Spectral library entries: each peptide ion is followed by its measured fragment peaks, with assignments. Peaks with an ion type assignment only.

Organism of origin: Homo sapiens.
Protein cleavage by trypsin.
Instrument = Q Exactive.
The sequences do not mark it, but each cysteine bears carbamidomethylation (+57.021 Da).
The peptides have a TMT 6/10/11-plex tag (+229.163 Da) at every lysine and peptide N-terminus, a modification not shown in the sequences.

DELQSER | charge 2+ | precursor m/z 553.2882
175.119(100) <y1>
474.239(73) <b2>
230.170(50) <tag ion>
587.322(47) <b3>
761.377(41) <y6>
345.196(34) <b1>
715.380(32) <b4>
158.092(31) <y1-NH3>
446.244(24) <a2>
632.337(19) <y5>
112.087(14) <imm. R-NH3>
784.405(13) <b5-H2O>
217.081(11) <internal-SE>
559.328(11) <a3>
304.161(10) <y2>
802.414(9) <b5>
189.086(9) <internal-SE-CO>
687.388(9) <a4>
199.071(8) <internal-SE-H2O>
287.135(7) <y2-NH3>
374.165(7) <y3-NH3>
743.367(6) <y6-H2O>
391.192(6) <y3>
519.253(6) <y4>
Confidence in the match: confident

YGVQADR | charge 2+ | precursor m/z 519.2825
230.170(100) <tag ion>
175.118(94) <y1>
450.253(39) <b2>
549.322(34) <b3>
158.092(26) <y1-NH3>
521.327(24) <a3>
677.379(21) <b4>
136.075(14) <imm. Y>
393.231(13) <b1>
112.087(13) <imm. R-NH3>
645.330(12) <y6>
273.118(12) <y2-NH3>
365.238(9) <a1>
285.155(6) <internal-GVQ>
344.155(6) <y3-NH3>
649.385(6) <a4>
315.129(4) <internal-QAD>
489.241(4) <y4>
157.108(4) <y1-H2O>
748.419(4) <b5>
290.144(4) <y2>
Confidence in the match: confident

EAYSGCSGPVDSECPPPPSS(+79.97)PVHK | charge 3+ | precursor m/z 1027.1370
1041.451(100) <b8>
513.334(77) <y2>
709.455(73) <y4>
230.170(69) <tag ion>
593.313(54) <b3>
376.275(54) <y1>
897.396(50) <b6>
169.133(48) <internal-PV-CO>
430.250(43) <b2>
984.428(41) <b7>
359.213(40) <b1>
737.366(39) <b5>
680.345(39) <b4>
869.401(36) <a6>
133.043(36) <imm. C(cam)>
778.477(33) <y5-H3PO4>
312.155(31) <internal-PVD>
578.837(24) <y9-H3PO4^2+>
1352.598(24) <b11>
195.113(24) <internal-PP>
1059.614(23) <y8-H3PO4>
530.311(21) <y8-H3PO4^2+>
956.432(18) <a7>
1237.575(18) <b10>
1156.667(17) <y9-H3PO4>
167.118(17) <internal-PP-CO>
1023.438(17) <b8-H2O>
369.176(16) <internal-GPVD>
389.742(15) <y5-H3PO4^2+>
962.562(14) <y7-H3PO4>
565.318(14) <a3>
1209.576(13) <a10>
331.217(13) <a1>
627.364(12) <y10-H3PO4^2+>
579.299(12) <y8^2+>
865.506(12) <y6-H3PO4>
402.254(11) <a2>
155.081(11) <internal-GP>
966.418(9) <b7-H2O>
1013.453(9) <a8>
197.128(9) <internal-PV>
257.171(9) <y2^2+>
110.071(9) <imm. H>
Confidence in the match: confident

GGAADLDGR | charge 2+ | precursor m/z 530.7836
232.140(100) <y2>
230.170(75) <tag ion>
601.312(58) <b5>
175.119(50) <y1>
158.092(31) <y1-NH3>
460.250(17) <y4>
415.249(15) <b3>
829.422(15) <b7>
215.113(14) <y2-NH3>
112.087(12) <imm. R-NH3>
486.287(11) <b4>
387.254(9) <a3>
287.191(6) <b1>
344.212(6) <b2>
714.394(4) <b6>
330.139(4) <y3-NH3>
458.291(4) <a4>
229.118(4) <internal-DL>
201.123(3) <internal-DL-CO>
347.166(3) <y3>
259.196(3) <a1>
Confidence in the match: confident

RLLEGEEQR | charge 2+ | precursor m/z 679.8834
230.170(100) <tag ion>
175.119(35) <y1>
303.177(26) <y2>
671.369(24) <p-NH3^2+>
1028.592(12) <a7>
618.284(11) <y5>
973.494(11) <y8>
112.087(10) <imm. R-NH3>
910.519(10) <b6-NH3>
158.092(9) <y1-NH3>
1056.586(9) <b7>
595.413(9) <b3-NH3>
724.457(8) <b4-NH3>
386.271(7) <b1>
899.551(7) <a6>
482.328(7) <b2-NH3>
286.150(7) <y2-NH3>
528.798(6) <b7^2+>
1039.555(6) <b7-NH3>
464.276(6) <b6^2+>
927.543(6) <b6>
Confidence in the match: confident

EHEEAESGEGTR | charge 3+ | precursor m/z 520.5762
496.271(100) <b2>
359.212(82) <b1>
606.284(53) <y6>
313.160(51) <b3^2+>
110.071(49) <imm. H>
248.639(41) <b2^2+>
377.681(37) <b4^2+>
468.277(32) <a2>
333.188(31) <y3>
175.119(27) <y1>
625.314(26) <b3>
331.217(23) <a1>
735.326(22) <y7>
230.170(19) <tag ion>
158.092(18) <y1-NH3>
806.363(18) <y8>
754.356(14) <b4>
187.071(13) <internal-GE>
413.200(13) <b5^2+>
316.161(13) <y3-NH3>
717.313(10) <y7-H2O>
368.676(9) <b4-H2O^2+>
201.087(9) <internal-EA>
159.076(8) <internal-GT>
173.092(7) <internal-EA-CO>
935.405(7) <y9>
597.319(7) <a3>
112.087(6) <imm. R-NH3>
259.140(6) <y2-NH3>
726.363(5) <a4>
145.060(5) <internal-SG>
462.231(5) <y4>
917.398(5) <y9-H2O>
444.219(5) <y4-H2O>
244.092(4) <internal-GEG>
276.166(4) <y2>
183.076(4) <internal-EA-H2O>
404.195(4) <b5-H2O^2+>
445.205(4) <y4-NH3>
502.226(3) <y5-NH3>
Confidence in the match: confident